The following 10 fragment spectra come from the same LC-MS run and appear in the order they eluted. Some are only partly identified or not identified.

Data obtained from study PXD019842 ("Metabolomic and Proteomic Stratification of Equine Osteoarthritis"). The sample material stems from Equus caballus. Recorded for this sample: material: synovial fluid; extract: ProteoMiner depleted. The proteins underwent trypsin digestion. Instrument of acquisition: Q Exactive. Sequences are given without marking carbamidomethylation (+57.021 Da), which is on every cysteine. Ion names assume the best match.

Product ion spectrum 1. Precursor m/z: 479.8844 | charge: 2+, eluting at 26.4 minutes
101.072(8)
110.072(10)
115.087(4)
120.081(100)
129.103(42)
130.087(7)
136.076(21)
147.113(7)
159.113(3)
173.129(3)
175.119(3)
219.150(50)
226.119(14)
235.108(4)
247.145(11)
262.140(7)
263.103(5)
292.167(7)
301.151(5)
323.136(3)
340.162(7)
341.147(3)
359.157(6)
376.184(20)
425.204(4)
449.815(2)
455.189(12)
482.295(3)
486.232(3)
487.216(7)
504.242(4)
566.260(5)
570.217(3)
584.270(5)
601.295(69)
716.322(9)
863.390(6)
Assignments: nothing assigned
Assignment: not identified

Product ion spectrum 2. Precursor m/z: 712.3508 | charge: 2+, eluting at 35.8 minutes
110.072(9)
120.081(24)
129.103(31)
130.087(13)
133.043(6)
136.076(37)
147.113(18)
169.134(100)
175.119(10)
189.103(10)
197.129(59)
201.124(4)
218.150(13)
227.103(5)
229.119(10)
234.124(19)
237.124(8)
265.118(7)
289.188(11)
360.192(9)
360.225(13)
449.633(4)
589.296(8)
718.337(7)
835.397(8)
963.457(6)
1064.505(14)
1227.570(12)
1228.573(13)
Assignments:
  147.113 y1 +K
  218.150 y2 +A
  289.188 y3 +A
  360.225 y4 +A
  835.397 y8
  963.457 y9 +Q
  1064.505 y10 +T
  1227.570 y11 +Y
  197.129 b2 +PV
  360.192 b3 +Y
  589.296 b5 +TQ
  129.103 y1-H2O
  130.087 y1-NH3
  201.124 y2-NH3
  169.134 a2
  237.124 int YT-CO
  265.118 int YT
  133.043 immonium C(cam)
  136.076 immonium Y
  1228.573 y11 13C
Assignment: PVYTQDCSLAAAK
Certainty: 0.90
Error: +4.0 ppm
Backbone bonds with an ion: 8 of 12
Order not shown by the fragments: P1-V2, D6-L9

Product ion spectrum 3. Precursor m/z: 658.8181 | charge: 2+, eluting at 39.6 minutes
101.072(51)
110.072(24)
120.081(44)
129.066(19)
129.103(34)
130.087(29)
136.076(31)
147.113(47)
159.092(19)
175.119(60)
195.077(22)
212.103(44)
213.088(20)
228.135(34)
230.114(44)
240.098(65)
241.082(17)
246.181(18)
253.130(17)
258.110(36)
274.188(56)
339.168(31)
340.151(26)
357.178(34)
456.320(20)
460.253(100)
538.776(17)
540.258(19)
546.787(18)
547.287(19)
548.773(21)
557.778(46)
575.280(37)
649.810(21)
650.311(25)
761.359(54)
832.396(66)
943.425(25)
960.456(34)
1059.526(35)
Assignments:
  175.119 y1 +R
  274.188 y2 +V
  460.253 y4 +GE
  575.280 y5 +D
  761.359 y6 +W
  832.396 y7 +A
  960.456 y8 +Q
  1059.526 y9 +V
  258.110 b2 +QE
  357.178 b3 +V
  943.425 y8-NH3
  240.098 b2-H2O
  241.082 b2-NH3
  339.168 b3-H2O
  340.151 b3-NH3
  101.072 a1
  230.114 a2
  649.810 parent-H2O++
  228.135 int VQ
  159.092 immonium W
  650.311 parent-H2O++ 13C
Assignment: QEVQAWDGEVR
Certainty: 0.99
Error: +4.5 ppm
Backbone bonds with an ion: 8 of 10
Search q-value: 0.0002
Order not shown by the fragments: Q1-E2, G8-E9

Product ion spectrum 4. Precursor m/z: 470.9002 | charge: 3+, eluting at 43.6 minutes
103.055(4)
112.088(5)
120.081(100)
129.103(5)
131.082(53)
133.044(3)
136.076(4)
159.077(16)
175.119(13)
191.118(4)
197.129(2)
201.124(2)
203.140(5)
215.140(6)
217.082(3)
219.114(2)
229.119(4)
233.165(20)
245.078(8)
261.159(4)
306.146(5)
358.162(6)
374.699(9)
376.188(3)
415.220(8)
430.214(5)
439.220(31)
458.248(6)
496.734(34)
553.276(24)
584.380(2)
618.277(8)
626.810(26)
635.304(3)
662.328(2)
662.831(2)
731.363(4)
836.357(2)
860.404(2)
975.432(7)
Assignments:
  175.119 y1 +R
  635.304 y5
  374.699 y6++ +L
  439.220 y7++ +E
  496.734 y8++ +D
  553.276 y9++ +I
  626.810 y10++ +F
  662.328 y11++ +A
  159.077 b2 +SA
  306.146 b3 +F
  458.248 y4-NH3
  618.277 y5-NH3
  731.363 y6-NH3
  860.404 y7-NH3
  430.214 y7-H2O++
  975.432 b9-H2O
  131.082 a2
  191.118 int AF-CO
  201.124 int ID-CO
  217.082 int DE-CO
  219.114 int AF
  229.119 int ID
  233.165 int FI-CO
  245.078 int DE
  261.159 int FI
  358.162 int IDE
  376.188 int FID
  112.088 immonium R-NH3
  120.081 immonium F
  133.044 immonium C(cam)
  662.831 y11++ 13C
Assignment: SAFIDELCGSRR
Certainty: 0.99
Error: +4.7 ppm
Backbone bonds with an ion: 8 of 11
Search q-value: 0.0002
Order not shown by the fragments: C8-R11

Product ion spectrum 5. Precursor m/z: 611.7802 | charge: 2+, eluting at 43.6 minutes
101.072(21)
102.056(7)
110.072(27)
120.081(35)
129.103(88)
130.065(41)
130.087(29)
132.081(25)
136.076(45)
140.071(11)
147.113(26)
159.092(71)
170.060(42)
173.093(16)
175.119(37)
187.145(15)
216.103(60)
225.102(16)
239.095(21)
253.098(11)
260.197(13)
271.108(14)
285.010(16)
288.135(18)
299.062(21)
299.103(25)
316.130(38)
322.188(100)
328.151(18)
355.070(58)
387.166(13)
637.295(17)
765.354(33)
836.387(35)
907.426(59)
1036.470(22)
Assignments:
  175.119 y1 +R
  322.188 y2 +F
  637.295 y5 +AED
  765.354 y7 +GA
  836.387 y8 +A
  907.426 y9 +A
  1036.470 y10 +E
  316.130 b2 +WE
  387.166 b3 +A
  288.135 a2
  102.056 immonium E
  120.081 immonium F
  159.092 immonium W
Assignment: WEAAGAAEDFR
Certainty: 0.99
Error: +3.6 ppm
Backbone bonds with an ion: 7 of 10
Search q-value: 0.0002
Order not shown by the fragments: G5-A6, A7-D9

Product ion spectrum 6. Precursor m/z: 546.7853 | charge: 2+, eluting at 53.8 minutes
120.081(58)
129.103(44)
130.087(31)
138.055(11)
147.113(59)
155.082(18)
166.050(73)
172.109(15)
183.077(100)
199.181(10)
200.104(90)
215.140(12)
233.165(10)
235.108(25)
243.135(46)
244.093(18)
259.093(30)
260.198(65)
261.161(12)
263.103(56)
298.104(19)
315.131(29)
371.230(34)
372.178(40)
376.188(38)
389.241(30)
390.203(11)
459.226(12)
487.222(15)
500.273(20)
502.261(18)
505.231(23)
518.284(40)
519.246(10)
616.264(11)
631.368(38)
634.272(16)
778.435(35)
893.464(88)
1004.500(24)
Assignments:
  147.113 y1 +K
  260.198 y2 +L
  389.241 y3 +E
  518.284 y4 +E
  631.368 y5 +L
  778.435 y6 +F
  893.464 y7 +D
  200.104 b2 +AQ
  315.131 b3 +D
  129.103 y1-H2O
  130.087 y1-NH3
  371.230 y3-H2O
  500.273 y4-H2O
  1004.500 y8-NH3
  502.261 y8-H2O++
  183.077 b2-NH3
  298.104 b3-NH3
  172.109 a2
  215.140 int LE-CO
  233.165 int FL-CO
  235.108 int DF-CO
  243.135 int LE
  244.093 int QD
  259.093 int EE
  261.161 int FL
  263.103 int DF
  372.178 int LEE
  376.188 int DFL
  390.203 int FLE
  505.231 int DFLE
  519.246 int FLEE
  120.081 immonium F
Assignment: AQDFLEELK
Certainty: 0.99
Error: +5.6 ppm
Backbone bonds with an ion: 7 of 8
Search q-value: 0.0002
Order not shown by the fragments: A1-Q2

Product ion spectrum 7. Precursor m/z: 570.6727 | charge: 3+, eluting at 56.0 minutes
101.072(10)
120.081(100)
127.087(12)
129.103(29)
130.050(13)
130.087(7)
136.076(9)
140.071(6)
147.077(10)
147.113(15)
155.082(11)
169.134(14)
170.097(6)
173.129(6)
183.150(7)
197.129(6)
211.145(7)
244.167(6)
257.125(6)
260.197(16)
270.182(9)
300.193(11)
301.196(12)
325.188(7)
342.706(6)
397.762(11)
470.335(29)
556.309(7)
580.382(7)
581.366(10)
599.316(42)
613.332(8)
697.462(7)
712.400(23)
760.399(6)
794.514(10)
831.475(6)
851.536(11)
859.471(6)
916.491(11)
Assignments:
  147.113 y1 +K
  260.197 y2 +L
  470.335 y4 +PI
  697.462 y6 +VQ
  794.514 y7 +P
  397.762 y7++
  851.536 y8 +G
  599.316 b5
  712.400 b6 +I
  859.471 b7 +F
  916.491 b8 +G
  129.103 y1-H2O
  130.087 y1-NH3
  581.366 y5-NH3
  831.475 a7
  127.087 int GP-CO
  155.082 int GP
  169.134 int PV-CO
  183.150 int PI-CO
  197.129 int PV
  211.145 int PI
  325.188 int PVQ
  101.072 immonium Q
  120.081 immonium F
Assignment: IAREEIFGPVQPILK
Certainty: 0.99
Error: +5.1 ppm
Backbone bonds with an ion: 8 of 14
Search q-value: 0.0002
Order not shown by the fragments: I1-E5, V10-Q11, P12-I13

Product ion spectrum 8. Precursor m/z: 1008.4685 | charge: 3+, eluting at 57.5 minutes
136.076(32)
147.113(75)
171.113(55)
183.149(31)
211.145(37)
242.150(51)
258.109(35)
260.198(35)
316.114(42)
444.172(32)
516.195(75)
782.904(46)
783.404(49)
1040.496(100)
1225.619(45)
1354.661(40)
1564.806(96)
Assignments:
  147.113 y1 +K
  260.198 y2 +L
  1225.619 y10
  1354.661 y11 +E
  1564.806 y13 +PL
  782.904 y13++
  1040.496 y18++
  171.113 b2 +LG
  242.150 b3 +A
  183.149 int PL-CO
  211.145 int PL
  258.109 int GAE
  316.114 int AED
  516.195 int PDSTD
  136.076 immonium Y
  783.404 y13++ 13C
Assignment: LGAEDAGSQDPDSTDPLESEAPRDYFLK
Certainty: 0.90
Error: +5.2 ppm
Backbone bonds with an ion: 8 of 27
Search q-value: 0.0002
Order not shown by the fragments: L1-G2, E4-D10, P11-D15, P16-L17, S19-F26

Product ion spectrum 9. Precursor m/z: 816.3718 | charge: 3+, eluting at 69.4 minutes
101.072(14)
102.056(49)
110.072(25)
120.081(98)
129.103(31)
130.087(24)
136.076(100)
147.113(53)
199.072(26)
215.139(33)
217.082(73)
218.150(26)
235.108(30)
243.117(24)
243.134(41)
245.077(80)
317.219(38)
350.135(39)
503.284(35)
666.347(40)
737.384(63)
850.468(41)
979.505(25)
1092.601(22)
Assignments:
  147.113 y1 +K
  218.150 y2 +A
  317.219 y3 +V
  503.284 y5 +AD
  666.347 y6 +Y
  737.384 y7 +A
  850.468 y8 +L
  979.505 y9 +E
  1092.601 y10 +I
  245.077 b2 +DE
  129.103 y1-H2O
  130.087 y1-NH3
  217.082 a2
  215.139 int EI-CO
  235.108 int AY
  243.134 int EI
  350.135 int YAD
  102.056 immonium E
  120.081 immonium F
  136.076 immonium Y
Assignment: DEFTNTCAADTEIELAYADVAK
Certainty: 0.90
Error: +3.7 ppm
Backbone bonds with an ion: 10 of 21
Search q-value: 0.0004
Order not shown by the fragments: D1-E2, F3-E12, A18-D19

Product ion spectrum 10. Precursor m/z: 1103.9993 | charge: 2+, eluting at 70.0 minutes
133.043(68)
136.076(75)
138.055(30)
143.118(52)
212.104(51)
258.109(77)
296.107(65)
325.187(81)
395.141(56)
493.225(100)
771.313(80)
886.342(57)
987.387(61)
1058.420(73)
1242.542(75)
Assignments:
  493.225 y3 +CWK
  771.313 y5 +YD
  886.342 y6 +D
  987.387 y7 +T
  1058.420 y8 +A
  1242.542 y10 +AL
  258.109 b3 +EAG
  395.141 int CYA
  133.043 immonium C(cam)
  136.076 immonium Y
Assignment: EAGICYASIALATDYDCWK
Certainty: 0.90
Error: +5.9 ppm
Backbone bonds with an ion: 7 of 18
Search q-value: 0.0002
Order not shown by the fragments: E1-G3, I4-I9, A10-L11, Y15-D16, C17-K19